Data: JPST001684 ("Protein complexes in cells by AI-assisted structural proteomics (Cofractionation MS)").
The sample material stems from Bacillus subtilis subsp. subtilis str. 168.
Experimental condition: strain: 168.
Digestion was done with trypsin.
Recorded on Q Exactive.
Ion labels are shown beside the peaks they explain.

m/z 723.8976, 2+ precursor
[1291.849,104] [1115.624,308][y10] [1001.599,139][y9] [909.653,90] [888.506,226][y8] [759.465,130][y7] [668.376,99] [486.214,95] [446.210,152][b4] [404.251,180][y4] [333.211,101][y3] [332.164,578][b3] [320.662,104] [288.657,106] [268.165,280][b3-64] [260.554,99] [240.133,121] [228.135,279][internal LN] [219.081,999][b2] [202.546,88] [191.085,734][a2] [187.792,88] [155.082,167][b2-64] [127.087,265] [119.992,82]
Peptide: M[Oxidation]ALNIEEIIASVK
Probability correct: 99%
Modified residues: oxidation on M1 | Theoretical neutral mass: 1445.7800 Da | Matched intensity: 76% | Backbone bonds with an ion: 7 of 12 | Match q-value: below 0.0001